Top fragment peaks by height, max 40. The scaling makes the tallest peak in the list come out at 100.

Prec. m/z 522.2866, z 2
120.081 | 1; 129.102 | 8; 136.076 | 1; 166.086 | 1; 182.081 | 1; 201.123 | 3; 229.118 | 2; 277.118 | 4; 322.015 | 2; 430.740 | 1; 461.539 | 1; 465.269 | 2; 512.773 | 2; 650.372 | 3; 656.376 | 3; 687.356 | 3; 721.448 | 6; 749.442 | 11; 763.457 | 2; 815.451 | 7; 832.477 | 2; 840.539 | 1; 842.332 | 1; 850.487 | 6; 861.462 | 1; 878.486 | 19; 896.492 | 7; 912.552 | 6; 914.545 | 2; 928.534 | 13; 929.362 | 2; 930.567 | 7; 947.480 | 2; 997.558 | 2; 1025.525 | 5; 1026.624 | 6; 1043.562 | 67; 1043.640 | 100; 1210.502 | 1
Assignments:
y1	166.086
y5	687.356
y6	815.451
y7	928.534
b2	229.118
b5	650.372
b6	749.442
b7	878.486
y2-H2O	277.118
b7-NH3	861.462
b7-H2O++	430.740
a2	201.123
a6	721.448
a7	850.487
parent	1043.562
imm F	120.081
Plausible peptides: {"DLKRHVEF": 0.99}
Modifications: none; Formula: C47H74N14O13; Theoretical neutral mass: 1042.5560 Da; Error: +2.6 ppm; Observed mass: 1042.559 Da; Residues the ladder does not order: R4-H5

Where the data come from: The sample was obtained from Homo sapiens. Conditions of this sample: strain: C8166; material: T cell line cells; treatment: uninfected; extract: HLA class I-bound peptides (W6/32 immunoprecipitation). Take into account that no protease digestion was applied to these peptides. MS instrument: Orbitrap Fusion Lumos.